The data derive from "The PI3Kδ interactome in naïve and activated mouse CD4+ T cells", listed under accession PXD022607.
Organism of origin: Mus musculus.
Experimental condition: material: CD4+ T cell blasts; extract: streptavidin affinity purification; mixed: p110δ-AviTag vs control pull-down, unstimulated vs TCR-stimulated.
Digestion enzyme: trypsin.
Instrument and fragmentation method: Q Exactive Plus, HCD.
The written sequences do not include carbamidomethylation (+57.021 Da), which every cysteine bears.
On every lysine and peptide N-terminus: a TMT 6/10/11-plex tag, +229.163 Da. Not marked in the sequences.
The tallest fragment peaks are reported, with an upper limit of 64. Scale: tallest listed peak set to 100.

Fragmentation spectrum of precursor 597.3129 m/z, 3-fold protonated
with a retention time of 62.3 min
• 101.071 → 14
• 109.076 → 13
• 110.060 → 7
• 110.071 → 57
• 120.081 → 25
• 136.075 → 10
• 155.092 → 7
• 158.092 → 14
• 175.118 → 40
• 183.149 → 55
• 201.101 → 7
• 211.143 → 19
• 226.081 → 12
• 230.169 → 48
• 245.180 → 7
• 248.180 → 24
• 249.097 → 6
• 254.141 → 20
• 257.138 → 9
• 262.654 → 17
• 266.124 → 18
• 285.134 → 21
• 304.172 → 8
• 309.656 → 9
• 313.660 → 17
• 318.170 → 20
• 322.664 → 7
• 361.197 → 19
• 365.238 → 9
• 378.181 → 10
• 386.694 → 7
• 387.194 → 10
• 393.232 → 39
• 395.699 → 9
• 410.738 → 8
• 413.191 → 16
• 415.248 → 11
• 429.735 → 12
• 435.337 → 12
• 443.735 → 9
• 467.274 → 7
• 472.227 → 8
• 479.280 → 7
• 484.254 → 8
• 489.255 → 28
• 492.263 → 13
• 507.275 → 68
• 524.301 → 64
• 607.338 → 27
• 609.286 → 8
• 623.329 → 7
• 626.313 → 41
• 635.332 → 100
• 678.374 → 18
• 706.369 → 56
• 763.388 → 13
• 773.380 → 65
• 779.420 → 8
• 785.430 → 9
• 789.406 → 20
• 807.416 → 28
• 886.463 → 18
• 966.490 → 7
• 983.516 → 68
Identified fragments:
175.118  y1
361.197  y2
489.255  y3
626.313  y4
313.660  y4++
773.380  y5
387.194  y5++
886.463  y6
443.735  y6++
983.516  y7
492.263  y7++
393.232  b1
507.275  b2
635.332  b3
706.369  b4
807.416  b5
158.092  y1-NH3
472.227  y3-NH3
609.286  y4-NH3
966.490  y7-NH3
789.406  b5-H2O
365.238  a1
479.280  a2
607.338  a3
678.374  a4
779.420  a5
183.149  PI-CO internal
211.143  PI internal
257.138  FH-CO internal
266.124  HQ internal
285.134  FH internal
413.191  FHQ internal
623.329  PIFHQ internal
101.071  imm Q
110.071  imm H
120.081  imm F
136.075  imm Y
230.169  intact tag
Peptide: YNQATPIFHQWR
Match confidence: firm
Molecular formula: C81[13C]4H121N22[15N]O20; Calculated monoisotopic mass: 1788.9263 Da; Intensity explained: 76%; Bond coverage: 11 of 11; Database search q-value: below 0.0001; Source protein: Vasodilator-stimulated phosphoprotein (Vasp, P70460); Residues: 72-83; Taxon: Mus musculus; Neutral mass: 1788.917 Da; Order not fixed by the main ion series: none